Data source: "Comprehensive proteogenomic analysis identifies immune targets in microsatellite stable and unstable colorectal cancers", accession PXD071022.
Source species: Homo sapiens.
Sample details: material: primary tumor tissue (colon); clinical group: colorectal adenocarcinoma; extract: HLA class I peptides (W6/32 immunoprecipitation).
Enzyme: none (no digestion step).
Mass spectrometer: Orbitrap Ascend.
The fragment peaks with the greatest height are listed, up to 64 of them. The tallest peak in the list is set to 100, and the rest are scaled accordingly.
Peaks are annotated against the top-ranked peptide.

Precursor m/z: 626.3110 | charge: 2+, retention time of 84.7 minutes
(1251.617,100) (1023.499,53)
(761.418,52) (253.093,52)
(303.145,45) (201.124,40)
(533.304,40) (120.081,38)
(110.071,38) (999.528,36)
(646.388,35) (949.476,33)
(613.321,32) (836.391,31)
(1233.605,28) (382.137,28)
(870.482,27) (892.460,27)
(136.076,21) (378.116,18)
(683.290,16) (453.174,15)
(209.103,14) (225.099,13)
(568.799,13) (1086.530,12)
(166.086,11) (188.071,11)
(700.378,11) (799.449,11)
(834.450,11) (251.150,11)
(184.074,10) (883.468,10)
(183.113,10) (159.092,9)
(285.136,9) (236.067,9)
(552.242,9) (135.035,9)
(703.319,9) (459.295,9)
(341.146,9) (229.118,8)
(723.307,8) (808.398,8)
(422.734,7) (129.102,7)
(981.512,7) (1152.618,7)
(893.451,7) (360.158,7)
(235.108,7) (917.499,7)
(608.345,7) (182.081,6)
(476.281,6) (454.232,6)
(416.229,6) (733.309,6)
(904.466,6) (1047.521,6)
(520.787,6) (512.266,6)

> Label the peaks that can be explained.
166.086  y1
303.145  y2
416.229  y3
700.378  y6
799.449  y7
870.482  y8
999.528  y9
568.799  y10++
253.093  b2
382.137  b3
453.174  b4
552.242  b5
723.307  b7
836.391  b8
949.476  b9
1086.530  b10
285.136  y2-H2O
981.512  y9-H2O
225.099  a2
808.398  a8
1251.617  prec
110.071  imm H
120.081  imm F

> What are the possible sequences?
DHEAVNGILHF - confident

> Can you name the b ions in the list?
b2, b3, b4, b5, b7, b8, b9 and b10.

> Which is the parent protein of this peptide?
Stabilin-1 (STAB1, Q9NY15), residues 1693 to 1703.